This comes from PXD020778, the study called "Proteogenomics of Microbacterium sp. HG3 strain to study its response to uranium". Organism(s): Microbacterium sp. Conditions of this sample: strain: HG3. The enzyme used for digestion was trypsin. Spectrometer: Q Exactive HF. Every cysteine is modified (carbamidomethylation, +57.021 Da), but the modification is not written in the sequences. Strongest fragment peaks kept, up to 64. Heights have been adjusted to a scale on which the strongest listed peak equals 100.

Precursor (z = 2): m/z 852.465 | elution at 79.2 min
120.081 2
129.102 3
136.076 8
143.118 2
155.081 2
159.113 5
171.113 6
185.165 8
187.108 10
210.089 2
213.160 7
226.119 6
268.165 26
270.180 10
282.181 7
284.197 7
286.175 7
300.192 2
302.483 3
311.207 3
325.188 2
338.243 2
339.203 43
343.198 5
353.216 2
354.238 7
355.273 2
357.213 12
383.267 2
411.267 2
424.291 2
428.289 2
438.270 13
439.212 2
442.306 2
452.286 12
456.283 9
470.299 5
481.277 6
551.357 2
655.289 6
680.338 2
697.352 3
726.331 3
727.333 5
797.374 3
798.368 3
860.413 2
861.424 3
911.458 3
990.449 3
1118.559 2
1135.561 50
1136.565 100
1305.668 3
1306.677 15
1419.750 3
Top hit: VSVIGLPGALAASEYEK
P(correct): 50%
Next best: VSVIGIPGALAASEYEK [50%]
Ion assignments (first sequence):
mz,ion
129.102,y1-H2O
136.076,imm Y
159.113,a2
187.108,b2
226.119,internal-PGA
268.165,b3-H2O
270.180,internal-VIG
282.181,internal-SVI-H2O
284.197,internal-IGL
286.175,b3
300.192,internal-SVI
325.188,internal-GLPG
339.203,internal-LPGA
343.198,internal-LAAS
357.213,internal-SVIG
383.267,internal-VIGL
428.289,a5
438.270,b5-H2O
439.212,y3
456.283,b5
481.277,internal-PGALAA
551.357,b6-H2O
655.289,y5
726.331,y6
797.374,y7
1135.561,y11
1305.668,y13